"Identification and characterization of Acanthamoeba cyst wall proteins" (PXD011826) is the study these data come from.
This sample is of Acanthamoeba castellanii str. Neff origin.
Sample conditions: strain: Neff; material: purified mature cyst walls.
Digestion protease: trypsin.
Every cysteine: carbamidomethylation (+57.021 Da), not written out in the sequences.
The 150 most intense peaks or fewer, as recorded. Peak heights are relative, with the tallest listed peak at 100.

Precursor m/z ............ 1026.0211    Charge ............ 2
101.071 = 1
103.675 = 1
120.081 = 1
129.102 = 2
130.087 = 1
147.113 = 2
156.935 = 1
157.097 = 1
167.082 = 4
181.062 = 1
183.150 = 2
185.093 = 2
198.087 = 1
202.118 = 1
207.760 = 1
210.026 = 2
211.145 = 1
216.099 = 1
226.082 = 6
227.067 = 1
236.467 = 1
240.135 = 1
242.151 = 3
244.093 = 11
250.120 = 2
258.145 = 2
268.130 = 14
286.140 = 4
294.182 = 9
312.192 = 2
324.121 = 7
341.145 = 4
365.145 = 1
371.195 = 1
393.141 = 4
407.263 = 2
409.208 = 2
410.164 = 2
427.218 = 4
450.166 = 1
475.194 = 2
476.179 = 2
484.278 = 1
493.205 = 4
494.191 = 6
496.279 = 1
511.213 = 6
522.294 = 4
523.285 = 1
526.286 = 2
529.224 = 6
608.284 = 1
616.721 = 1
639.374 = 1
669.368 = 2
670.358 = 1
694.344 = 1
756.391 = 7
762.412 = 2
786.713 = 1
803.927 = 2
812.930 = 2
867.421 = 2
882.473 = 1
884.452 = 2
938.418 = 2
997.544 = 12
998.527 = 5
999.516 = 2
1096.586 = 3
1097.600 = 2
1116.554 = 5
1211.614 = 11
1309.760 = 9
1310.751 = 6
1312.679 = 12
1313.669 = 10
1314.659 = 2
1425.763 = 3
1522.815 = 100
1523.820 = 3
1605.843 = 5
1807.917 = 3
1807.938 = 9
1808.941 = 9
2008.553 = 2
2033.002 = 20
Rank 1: QDPSTPLTDVLQSFDIFK (0.99)
PTMs: none; Elemental formula: C93H143N21O31; Bonds covered: 15 of 17; Taxon: Acanthamoeba castellanii; Neutral mass: 2050.028 Da; Order not shown by the fragments: Q1-D2, S4-T5
Assignments: y13 = 1522.815, int PST-H2O = 268.130, y11 = 1312.679, y8 = 997.544, b2 = 244.093, y10 = 1211.614, y2 = 294.182, y16 = 1807.938, y16 isotope = 1808.941, y6 = 756.391, b3-NH3 = 324.121, b5-H2O = 511.213, b5 = 529.224, b2-H2O = 226.082, y14-H2O = 1605.843, int PS-H2O = 167.082, int PST = 286.140, int PLTD = 427.218, y4 = 522.294, b3 = 341.145, int LQ = 242.151, y13 isotope = 1523.820, y12 = 1425.763, y9 = 1096.586, y14-NH3++ = 803.927, int PLTDV = 526.286, y7-NH3 = 867.421, y7 = 884.452, int PL-CO = 183.150, int TPL = 312.192, int PS = 185.093, y5 = 669.368, y1 = 147.113, y1-H2O = 129.102, b9-NH3 = 938.418, y3 = 407.263, b4-H2O = 410.164, b2-NH3 = 227.067, y1-NH3 = 130.087, int PL = 211.145, int PLTDVL = 639.374, a2 = 216.099, a1 = 101.071, int PSTPL = 496.279, immonium F = 120.081, int PS-CO = 157.097